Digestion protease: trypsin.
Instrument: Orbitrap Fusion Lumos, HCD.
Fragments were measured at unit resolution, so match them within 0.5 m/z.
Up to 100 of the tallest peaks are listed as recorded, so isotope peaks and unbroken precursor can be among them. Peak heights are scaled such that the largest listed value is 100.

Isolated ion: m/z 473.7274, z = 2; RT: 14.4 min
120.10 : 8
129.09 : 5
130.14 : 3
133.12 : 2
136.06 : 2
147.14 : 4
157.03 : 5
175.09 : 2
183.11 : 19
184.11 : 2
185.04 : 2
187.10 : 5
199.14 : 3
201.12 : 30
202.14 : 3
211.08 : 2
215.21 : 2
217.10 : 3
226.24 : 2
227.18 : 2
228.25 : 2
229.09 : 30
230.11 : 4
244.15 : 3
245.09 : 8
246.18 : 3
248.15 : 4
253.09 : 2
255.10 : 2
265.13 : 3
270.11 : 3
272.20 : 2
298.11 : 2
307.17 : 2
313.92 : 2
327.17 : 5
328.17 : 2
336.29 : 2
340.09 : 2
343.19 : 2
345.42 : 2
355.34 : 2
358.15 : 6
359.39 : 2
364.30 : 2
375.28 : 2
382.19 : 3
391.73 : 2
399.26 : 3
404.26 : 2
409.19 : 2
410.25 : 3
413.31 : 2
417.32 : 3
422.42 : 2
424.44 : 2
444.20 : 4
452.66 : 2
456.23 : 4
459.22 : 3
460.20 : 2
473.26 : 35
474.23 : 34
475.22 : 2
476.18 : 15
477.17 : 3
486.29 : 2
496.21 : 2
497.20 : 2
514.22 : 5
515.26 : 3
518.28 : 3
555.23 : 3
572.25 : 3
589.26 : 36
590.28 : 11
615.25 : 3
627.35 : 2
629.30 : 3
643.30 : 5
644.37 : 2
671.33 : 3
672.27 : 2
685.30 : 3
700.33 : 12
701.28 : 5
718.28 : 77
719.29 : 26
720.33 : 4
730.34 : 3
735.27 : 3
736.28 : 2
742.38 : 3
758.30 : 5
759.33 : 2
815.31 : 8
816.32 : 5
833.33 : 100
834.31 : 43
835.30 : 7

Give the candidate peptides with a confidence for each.
LDELRDEG (secure)

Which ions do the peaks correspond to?
y(4) = 476.18 | y(5) +L = 589.26 | y(6) +E = 718.28 | y(7) +D = 833.33 | b(2) +LD = 229.09 | b(3) +E = 358.15 | b(5) +LR = 627.35 | b(6) +D = 742.38 | y(5)-NH3 = 572.25 | y(6)-H2O = 700.33 | y(7)-H2O = 815.31 | b(2)-H2O = 211.08 | a(2) = 201.12 | y(4) isotope = 477.17 | y(5) isotope = 590.28 | y(6) isotope = 719.29 | y(7) isotope = 834.31

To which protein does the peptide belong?
Albumin (ALB, P02768), residues 206 to 213.